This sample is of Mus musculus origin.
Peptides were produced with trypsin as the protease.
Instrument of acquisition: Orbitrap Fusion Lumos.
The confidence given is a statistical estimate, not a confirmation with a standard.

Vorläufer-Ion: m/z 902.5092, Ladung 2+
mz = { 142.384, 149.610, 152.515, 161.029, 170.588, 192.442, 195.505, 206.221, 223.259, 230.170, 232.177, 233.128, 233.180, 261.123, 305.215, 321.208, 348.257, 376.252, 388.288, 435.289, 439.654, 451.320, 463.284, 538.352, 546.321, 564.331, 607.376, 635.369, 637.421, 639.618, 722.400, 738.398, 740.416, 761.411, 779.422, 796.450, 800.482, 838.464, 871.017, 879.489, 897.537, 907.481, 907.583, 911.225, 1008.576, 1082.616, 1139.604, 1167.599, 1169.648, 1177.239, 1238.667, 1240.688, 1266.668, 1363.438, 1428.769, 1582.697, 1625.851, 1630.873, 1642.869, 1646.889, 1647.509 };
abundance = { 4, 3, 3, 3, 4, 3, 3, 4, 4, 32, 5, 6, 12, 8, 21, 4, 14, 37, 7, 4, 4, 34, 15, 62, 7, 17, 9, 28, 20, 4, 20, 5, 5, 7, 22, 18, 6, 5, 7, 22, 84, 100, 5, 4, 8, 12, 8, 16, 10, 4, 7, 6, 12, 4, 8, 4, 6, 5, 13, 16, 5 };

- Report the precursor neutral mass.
  1803.004 Da, i.e. (m/z − 1.00728) × 2.

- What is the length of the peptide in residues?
  12 residues long.

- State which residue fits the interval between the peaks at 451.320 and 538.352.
  Between the peaks lies a gap of 87.032, matching serine (S), for which the residue mass is 87.032.

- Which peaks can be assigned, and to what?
  451.32 = y1 +K[TMTpro] | 538.35 = y2 +S | 637.42 = y3 +V | 800.48 = y4 +Y | 897.54 = y5 +P | 1082.62 = y7 +GQ | 1169.65 = y8 +S | 1240.69 = y9 +A | 1428.77 = y11 +ST | 376.25 = b1 +[TMTpro]-A | 463.28 = b2 +S | 564.33 = b3 +T | 635.37 = b4 +A | 722.40 = b5 +S | 779.42 = b6 +G | 907.48 = b7 +Q | 1167.60 = b9 +PY | 1266.67 = b10 +V | 1008.58 = y6-NH3 | 546.32 = b3-H2O | 761.41 = b6-H2O | 348.26 = a1 | 435.29 = a2 | 607.38 = a4 | 879.49 = a7 | 1139.60 = a9 | 1238.67 = a10 | 233.13 = int PY-CO | 261.12 = int PY | 305.22 = tag ion

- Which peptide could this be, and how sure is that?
  [TMTpro]-ASTASGQPYVSK[TMTpro], 0.99

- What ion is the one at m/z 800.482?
  Assignment for m/z 800.482: y4, i.e. the last 4 residues (YVSK), charge 1+.

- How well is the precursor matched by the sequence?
  Taking 902.5085 as the calculated m/z, the error equals +0.8 ppm.

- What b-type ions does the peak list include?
  b1, b2, b3, b4, b5, b6, b7, b9 and b10.

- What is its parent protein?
  Ras-related protein Rab-17 (Rab17, P35292), residues 10 to 21.